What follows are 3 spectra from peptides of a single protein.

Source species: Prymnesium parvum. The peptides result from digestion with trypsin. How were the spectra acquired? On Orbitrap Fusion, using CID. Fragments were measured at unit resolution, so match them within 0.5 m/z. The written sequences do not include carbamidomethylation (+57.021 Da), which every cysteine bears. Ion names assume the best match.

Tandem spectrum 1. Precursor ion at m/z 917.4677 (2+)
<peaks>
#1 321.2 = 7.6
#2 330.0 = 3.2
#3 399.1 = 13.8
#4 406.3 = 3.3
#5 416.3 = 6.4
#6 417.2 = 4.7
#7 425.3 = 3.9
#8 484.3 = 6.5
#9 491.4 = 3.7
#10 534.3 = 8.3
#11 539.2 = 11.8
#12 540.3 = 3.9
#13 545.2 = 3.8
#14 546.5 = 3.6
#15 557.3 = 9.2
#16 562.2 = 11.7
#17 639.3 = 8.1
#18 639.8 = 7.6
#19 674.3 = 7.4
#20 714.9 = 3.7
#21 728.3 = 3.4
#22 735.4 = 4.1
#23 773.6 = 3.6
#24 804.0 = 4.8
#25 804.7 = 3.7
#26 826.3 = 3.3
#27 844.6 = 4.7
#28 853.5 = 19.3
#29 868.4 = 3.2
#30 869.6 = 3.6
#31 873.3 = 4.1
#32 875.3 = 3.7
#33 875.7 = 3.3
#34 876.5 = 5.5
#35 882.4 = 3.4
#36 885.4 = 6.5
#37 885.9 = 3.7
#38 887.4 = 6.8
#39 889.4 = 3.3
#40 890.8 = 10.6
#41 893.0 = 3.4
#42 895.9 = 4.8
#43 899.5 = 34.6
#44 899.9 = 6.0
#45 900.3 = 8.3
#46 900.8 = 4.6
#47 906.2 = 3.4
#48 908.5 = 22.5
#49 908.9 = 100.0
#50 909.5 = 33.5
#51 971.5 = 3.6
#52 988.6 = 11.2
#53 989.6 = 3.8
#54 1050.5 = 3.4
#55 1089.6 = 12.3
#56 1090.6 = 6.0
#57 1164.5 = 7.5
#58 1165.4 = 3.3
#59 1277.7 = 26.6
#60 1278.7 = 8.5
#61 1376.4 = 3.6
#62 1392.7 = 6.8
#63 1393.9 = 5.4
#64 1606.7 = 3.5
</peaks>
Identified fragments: 416.3 -> y3 +LRK, 674.3 -> y5 +EE, 773.6 -> y6 +V, 988.6 -> y9 +GGT, 1089.6 -> y10 +T, 1277.7 -> y12 +GM, 639.3 -> y12(2+), 1392.7 -> y13 +D, 804.0 -> y15(2+) +TL, 853.5 -> y16(2+) +V, 557.3 -> b5, 971.5 -> y9-17, 425.3 -> b4-17, 539.2 -> b5-18, 728.3 -> b7-17, 885.4 -> b9-18, 908.9 -> precursor-18(2+), 989.6 -> y9 iso1, 1090.6 -> y10 iso1, 1278.7 -> y12 iso1, 1393.9 -> y13 iso1
Candidate peptides:
#1 QVTLDGMTGGTVEELRK, confident, 99%

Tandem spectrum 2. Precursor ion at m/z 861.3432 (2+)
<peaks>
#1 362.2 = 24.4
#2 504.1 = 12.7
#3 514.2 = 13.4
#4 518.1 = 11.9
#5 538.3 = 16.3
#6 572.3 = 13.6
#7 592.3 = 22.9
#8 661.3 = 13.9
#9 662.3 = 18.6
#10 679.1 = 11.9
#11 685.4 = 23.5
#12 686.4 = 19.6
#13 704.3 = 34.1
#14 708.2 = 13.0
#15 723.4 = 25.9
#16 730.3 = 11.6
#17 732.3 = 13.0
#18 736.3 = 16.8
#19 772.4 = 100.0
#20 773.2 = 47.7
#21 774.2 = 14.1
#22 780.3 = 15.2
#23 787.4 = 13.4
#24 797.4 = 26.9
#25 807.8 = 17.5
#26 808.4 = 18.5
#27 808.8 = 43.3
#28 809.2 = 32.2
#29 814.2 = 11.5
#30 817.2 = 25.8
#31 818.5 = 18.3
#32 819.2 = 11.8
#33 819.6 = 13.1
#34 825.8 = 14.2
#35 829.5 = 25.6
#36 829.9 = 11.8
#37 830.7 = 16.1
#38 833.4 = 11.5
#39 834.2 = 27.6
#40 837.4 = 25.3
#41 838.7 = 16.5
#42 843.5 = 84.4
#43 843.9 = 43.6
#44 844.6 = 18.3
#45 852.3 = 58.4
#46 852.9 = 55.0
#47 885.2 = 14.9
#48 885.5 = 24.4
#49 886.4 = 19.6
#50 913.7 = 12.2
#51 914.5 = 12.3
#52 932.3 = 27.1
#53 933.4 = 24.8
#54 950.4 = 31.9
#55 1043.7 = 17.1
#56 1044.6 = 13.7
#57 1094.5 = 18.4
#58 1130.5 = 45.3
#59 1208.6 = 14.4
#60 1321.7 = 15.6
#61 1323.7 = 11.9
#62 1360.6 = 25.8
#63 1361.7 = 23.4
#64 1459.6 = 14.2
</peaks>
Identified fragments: 538.3 -> y4, 685.4 -> y5 +M(ox), 772.4 -> y6 +S, 885.5 -> y7 +I, 1043.7 -> y9 +GT, 1130.5 -> y10 +S, 1360.6 -> y12 +DD, 1459.6 -> y13 +V, 362.2 -> b3 +M(ox)DV, 592.3 -> b5 +DD, 736.3 -> b7 +SG, 837.4 -> b8 +T, 950.4 -> b9 +I, 661.3 -> b6-18, 852.3 -> precursor-18(2+), 773.2 -> y6 iso1, 1044.6 -> y9 iso1, 1361.7 -> y12 iso1
Candidate peptides:
#1 M(ox)DVDDSGTISM(ox)DEFK, confident, 99%

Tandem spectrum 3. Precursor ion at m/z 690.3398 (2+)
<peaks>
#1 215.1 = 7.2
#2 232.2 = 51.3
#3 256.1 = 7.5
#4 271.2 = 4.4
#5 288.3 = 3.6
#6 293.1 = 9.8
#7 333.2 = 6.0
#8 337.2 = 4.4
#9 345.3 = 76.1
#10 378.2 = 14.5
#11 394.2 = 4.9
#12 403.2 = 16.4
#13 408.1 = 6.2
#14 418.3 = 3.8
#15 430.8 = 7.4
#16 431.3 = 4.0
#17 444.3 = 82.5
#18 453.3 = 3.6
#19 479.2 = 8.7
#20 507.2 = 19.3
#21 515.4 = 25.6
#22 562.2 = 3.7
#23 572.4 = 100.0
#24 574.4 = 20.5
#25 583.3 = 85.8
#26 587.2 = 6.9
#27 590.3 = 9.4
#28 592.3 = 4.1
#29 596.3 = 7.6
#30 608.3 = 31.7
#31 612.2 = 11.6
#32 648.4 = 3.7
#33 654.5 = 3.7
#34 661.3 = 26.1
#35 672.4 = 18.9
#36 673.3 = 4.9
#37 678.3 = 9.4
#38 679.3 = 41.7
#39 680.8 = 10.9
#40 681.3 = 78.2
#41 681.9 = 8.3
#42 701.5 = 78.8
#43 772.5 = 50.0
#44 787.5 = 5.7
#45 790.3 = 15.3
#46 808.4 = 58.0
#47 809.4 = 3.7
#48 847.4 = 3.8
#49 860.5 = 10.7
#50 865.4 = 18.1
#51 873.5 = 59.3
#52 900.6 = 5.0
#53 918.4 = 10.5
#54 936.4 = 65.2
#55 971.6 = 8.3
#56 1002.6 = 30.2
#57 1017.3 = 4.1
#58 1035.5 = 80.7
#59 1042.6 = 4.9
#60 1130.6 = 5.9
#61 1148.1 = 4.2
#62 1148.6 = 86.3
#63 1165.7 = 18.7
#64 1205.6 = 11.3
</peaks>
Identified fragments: 232.2 -> y2 +GR, 345.3 -> y3 +L, 444.3 -> y4 +V, 515.4 -> y5 +A, 572.4 -> y6 +G, 701.5 -> y7 +E, 772.5 -> y8 +A, 873.5 -> y9 +T, 1002.6 -> y10 +E, 1165.7 -> y11 +Y, 583.3 -> y11(2+), 378.2 -> b3 +DVY, 507.2 -> b4 +E, 608.3 -> b5 +T, 679.3 -> b6 +A, 808.4 -> b7 +E, 865.4 -> b8 +G, 936.4 -> b9 +A, 1035.5 -> b10 +V, 1148.6 -> b11 +L, 1205.6 -> b12 +G, 574.4 -> y11-18(2+), 590.3 -> b5-18, 661.3 -> b6-18, 790.3 -> b7-18, 847.4 -> b8-18, 918.4 -> b9-18, 1130.6 -> b11-18, 479.2 -> a4, 681.3 -> precursor-18(2+), 809.4 -> b7 iso1
Candidate peptides:
#1 DVYETAEGAVLGR, confident, 99%

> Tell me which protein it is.
Non-specific serine/threonine protein kinase (AB1Y20_001967, A0AB34J833).

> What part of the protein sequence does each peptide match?
DVYETAEGAVLGR (81-93), QVTLDGMTGGTVEELRK (115-131), MDVDDSGTISMDEFK (408-422).

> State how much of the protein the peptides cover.
Coverage 8% (45/562 residues).